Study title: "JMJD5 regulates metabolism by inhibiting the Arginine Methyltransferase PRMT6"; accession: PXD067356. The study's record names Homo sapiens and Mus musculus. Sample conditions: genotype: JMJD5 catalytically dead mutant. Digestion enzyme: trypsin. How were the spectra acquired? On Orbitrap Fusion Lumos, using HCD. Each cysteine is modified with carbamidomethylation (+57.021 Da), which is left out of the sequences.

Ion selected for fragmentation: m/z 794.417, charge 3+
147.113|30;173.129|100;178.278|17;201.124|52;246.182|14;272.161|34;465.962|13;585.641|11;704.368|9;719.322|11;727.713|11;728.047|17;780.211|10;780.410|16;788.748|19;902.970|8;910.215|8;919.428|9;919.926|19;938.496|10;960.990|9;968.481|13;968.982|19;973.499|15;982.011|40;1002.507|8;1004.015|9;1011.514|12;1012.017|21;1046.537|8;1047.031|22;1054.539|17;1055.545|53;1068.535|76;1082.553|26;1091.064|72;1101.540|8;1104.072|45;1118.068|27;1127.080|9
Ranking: {"SLAFSAFTQCRRPLPTSTNVK": "90%"}
Chemical formula: C104H169N31O31S
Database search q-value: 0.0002
Organism: Homo sapiens
Matched peaks:
147.113|30 <y1>;173.129|100 <a2>;178.278|17 <unknown>;201.124|52 <b2>;246.182|14 <y2>;272.161|34 <b3>;465.962|13 <unknown>;585.641|11 <unknown>;704.368|9 <unknown>;719.322|11 <unknown>;727.713|11 <y19+++>;728.047|17 <y19+++ isotope>;780.211|10 <unknown>;780.410|16 <unknown>;788.748|19 <p-NH3+++>;902.970|8 <y15++>;910.215|8 <unknown>;919.428|9 <unknown>;919.926|19 <unknown>;938.496|10 <y16++>;960.990|9 <b17++>;968.481|13 <unknown>;968.982|19 <unknown>;973.499|15 <y17-NH3++>;982.011|40 <y17++>;1002.507|8 <b18-H2O++>;1004.015|9 <unknown>;1011.514|12 <b18++>;1012.017|21 <b18++ isotope>;1046.537|8 <y18-H2O++>;1047.031|22 <y18-NH3++>;1054.539|17 <unknown>;1055.545|53 <y18++>;1068.535|76 <b19++>;1082.553|26 <y19-NH3++>;1091.064|72 <y19++>;1101.540|8 <unknown>;1104.072|45 <unknown>;1118.068|27 <b20++>;1127.080|9 <unknown>